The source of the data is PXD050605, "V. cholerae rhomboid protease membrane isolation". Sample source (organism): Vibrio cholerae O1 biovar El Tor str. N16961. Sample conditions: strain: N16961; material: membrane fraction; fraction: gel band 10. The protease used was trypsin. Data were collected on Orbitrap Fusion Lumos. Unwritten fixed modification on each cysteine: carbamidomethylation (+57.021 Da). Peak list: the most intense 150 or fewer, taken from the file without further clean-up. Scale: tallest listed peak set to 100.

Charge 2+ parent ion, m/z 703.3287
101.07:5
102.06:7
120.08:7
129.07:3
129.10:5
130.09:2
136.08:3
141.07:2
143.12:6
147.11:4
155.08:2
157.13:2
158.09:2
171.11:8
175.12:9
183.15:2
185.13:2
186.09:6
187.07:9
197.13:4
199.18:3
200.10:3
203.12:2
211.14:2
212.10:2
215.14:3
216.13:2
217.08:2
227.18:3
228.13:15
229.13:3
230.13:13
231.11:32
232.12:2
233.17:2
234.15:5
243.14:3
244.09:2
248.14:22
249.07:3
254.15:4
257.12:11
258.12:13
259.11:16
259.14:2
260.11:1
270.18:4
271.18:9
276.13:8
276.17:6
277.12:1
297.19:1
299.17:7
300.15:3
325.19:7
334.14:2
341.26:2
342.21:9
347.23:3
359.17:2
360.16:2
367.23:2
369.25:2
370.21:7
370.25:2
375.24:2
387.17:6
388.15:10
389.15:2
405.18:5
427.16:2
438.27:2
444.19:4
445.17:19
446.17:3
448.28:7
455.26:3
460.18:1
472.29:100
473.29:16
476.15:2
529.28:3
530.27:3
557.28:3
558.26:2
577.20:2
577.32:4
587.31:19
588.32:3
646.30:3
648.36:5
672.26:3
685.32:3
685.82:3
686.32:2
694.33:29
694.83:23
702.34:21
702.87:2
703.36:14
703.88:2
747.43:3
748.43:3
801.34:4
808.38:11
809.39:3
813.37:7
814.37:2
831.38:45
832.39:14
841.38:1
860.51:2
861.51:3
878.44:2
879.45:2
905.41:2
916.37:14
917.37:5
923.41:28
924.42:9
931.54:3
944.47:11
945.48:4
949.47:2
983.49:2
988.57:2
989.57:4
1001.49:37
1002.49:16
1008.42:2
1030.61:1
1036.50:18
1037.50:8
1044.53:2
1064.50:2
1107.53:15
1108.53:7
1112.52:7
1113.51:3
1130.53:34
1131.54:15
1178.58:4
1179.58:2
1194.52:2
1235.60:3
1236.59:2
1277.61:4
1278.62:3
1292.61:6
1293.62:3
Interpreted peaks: 101.07 (a1), 102.06 (immonium E), 120.08 (immonium F), 143.12 (GL-CO internal), 158.09 (y1-NH3), 171.11 (GL internal), 175.12 (y1), 187.07 (EG internal), 197.13 (PV internal), 215.14 (LE-CO internal), 243.14 (LE internal), 248.14 (a2), 258.12 (b2-H2O), 259.11 (b2-NH3), 259.14 (y2-NH3), 260.11 (b2-NH3 isotope), 276.13 (b2), 276.17 (y2), 277.12 (FE internal), 300.15 (EGL internal), 334.14 (FEG internal), 375.24 (y3), 387.17 (b3-H2O), 388.15 (b3-NH3), 389.15 (b3-NH3 isotope), 405.18 (b3), 444.19 (b4-H2O), 445.17 (b4-NH3), 446.17 (b4-NH3 isotope), 455.26 (y4-NH3), 472.29 (y4), 473.29 (y4 isotope), 557.28 (b5-H2O), 558.26 (b5-NH3), 587.31 (y5), 588.32 (y5 isotope), 685.32 (y6-NH3), 694.33 (precursor-H2O 2+), 694.83 (precursor-H2O 2+ isotope), 801.34 (b7-H2O), 813.37 (y7-H2O), 814.37 (y7-H2O isotope), 831.38 (y7), 832.39 (y7 isotope), 916.37 (b8-H2O), 917.37 (b8-H2O isotope), 944.47 (y8), 945.48 (y8 isotope), 983.49 (y9-H2O), 1001.49 (y9), 1002.49 (y9 isotope), 1112.52 (y10-H2O), 1130.53 (y10), 1131.54 (y10 isotope), 1277.61 (y11)
Likeliest peptide: QFEGLEDDPVTR, probability 90%
PTMs: none
Precursor mass error: -6.6 ppm
Backbone bonds with an ion: 10 of 11
Precursor neutral mass: 1404.643 Da
Stretches of unproven order: E6-D7